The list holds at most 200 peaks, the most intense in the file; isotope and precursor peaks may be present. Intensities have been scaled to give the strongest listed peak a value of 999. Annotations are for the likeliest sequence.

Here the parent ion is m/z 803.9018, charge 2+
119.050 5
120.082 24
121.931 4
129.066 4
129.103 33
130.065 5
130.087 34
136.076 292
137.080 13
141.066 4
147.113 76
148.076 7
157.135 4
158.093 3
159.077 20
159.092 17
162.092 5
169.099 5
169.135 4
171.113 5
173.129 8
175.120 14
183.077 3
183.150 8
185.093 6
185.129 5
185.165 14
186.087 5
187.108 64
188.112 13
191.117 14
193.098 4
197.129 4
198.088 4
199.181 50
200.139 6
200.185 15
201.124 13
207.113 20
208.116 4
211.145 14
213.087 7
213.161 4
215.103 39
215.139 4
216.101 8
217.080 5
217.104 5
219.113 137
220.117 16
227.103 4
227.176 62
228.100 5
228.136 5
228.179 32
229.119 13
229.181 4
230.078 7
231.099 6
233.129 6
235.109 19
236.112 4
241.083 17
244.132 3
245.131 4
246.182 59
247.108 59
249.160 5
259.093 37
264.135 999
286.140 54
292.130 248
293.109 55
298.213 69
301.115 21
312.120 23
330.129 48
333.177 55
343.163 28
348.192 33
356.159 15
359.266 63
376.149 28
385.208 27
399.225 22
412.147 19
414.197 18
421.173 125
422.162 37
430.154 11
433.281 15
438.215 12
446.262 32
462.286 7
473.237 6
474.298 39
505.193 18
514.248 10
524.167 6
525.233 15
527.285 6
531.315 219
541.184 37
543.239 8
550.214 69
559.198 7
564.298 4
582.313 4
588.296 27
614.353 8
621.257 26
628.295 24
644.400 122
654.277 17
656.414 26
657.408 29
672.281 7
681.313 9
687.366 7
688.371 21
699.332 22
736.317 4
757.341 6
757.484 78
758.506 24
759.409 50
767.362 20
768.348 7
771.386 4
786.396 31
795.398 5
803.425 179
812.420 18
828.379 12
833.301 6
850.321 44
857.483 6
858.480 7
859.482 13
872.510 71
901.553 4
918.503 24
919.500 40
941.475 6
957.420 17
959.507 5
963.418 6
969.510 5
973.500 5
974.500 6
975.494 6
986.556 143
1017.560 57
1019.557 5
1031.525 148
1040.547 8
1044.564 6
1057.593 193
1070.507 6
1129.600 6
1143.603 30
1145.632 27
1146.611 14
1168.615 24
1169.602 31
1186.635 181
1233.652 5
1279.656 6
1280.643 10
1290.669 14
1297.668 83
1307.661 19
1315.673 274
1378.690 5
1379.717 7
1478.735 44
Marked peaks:
147.11  y1
246.18  y2
359.27  y3
474.30  y4
531.32  y5
644.40  y6
757.48  y7
872.51  y8
986.56  y9
1057.59  y10
1186.64  y11
1315.67  y12
1478.74  y13
129.07  b1
292.13  b2
421.17  b3
550.21  b4
621.26  b5
850.32  b7
129.10  y1-H2O
130.09  y1-NH3
1168.62  y11-H2O
1169.60  y11-NH3
1297.67  y12-H2O
833.30  b7-NH3
264.14  a2
158.09  internal-AN-CO
171.11  internal-LG
185.17  internal-IV-CO
186.09  internal-AN
199.18  internal-LL-CO
201.12  internal-DL-CO
213.16  internal-IV
227.18  internal-LL
229.12  internal-DL
230.08  internal-ND
231.10  internal-EE-CO
241.08  internal-EE-H2O
259.09  internal-EE
286.14  internal-LGD
301.12  internal-AND
312.12  internal-EEA-H2O
330.13  internal-EEA
343.16  internal-NDL
385.21  internal-GDIV
399.23  internal-DLLG
414.20  internal-ANDL
136.08  Imm-Y
137.08  Imm-Y 13C
200.19  internal-LL-CO 13C
Plausible peptides:
1) [Carbamidomethyl]-AYEEANDLLGDIVK	probable, 85%
Modifications: carbamidomethylation on the N-terminus
Calculated mass: 1605.7886 Da
Precursor mass error: +0.3 ppm
Backbone bonds with an ion: 13 of 13
Neutral mass: 1605.789 Da
Residues the ladder does not order: none

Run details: In terms of species, the sample is from Sordaria macrospora. Experimental condition: material: mycelium; medium: Sordaria Westergaard's medium with 50 nM biotin and 40 mg/L arginine; time: 4 days growth; treatment: biotin boost 10 µM, 30 min; extract: biotin affinity purification (Strep-Tactin). Peptides were produced with trypsin as the protease. Measured on Q Exactive HF. The peak lists were processed by MaxQuant, which moves fragments of known charge to their 1+ m/z.